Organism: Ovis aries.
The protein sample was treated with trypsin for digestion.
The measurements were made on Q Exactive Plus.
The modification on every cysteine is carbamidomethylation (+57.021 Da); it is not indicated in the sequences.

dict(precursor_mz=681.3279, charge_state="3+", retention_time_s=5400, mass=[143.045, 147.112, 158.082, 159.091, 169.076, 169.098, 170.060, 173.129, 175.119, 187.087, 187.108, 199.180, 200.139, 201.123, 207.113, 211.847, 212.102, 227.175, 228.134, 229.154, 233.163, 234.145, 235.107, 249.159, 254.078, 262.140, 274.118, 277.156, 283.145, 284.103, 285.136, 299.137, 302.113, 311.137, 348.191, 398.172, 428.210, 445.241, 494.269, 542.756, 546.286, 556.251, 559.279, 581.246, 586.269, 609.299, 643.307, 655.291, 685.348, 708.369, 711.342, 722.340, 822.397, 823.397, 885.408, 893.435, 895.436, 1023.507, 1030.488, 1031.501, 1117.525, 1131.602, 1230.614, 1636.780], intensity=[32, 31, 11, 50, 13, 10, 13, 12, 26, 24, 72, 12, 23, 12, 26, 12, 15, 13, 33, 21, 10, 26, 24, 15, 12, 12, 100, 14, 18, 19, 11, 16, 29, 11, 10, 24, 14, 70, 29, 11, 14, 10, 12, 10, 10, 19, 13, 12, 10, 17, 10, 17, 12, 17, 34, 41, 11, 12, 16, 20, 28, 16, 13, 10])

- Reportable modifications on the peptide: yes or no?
  None to report.

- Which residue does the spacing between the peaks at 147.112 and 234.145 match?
  Subtraction gives 87.033, which matches the residue mass of serine (S) (87.032).

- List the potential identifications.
  DWSFYLLSHAEFTPNSK
Conf.: 98%

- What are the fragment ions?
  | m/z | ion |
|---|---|
| 147.112 | y1 |
| 159.091 | Imm-W |
| 234.145 | y2 |
| 274.118 | a2 |
| 284.103 | b2-18 |
| 299.137 | int PNS |
| 302.113 | b2 |
| 348.191 | y3 |
| 398.172 | int SFY |
| 428.210 | y4-17 |
| 445.241 | y4 |
| 546.286 | y5 |
| 822.397 | y7 |
| 893.435 | y8 |
| 1030.488 | y9 |
| 1117.525 | y10 |
| 1230.614 | y11 |

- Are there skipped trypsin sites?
  Missed cleavages: none.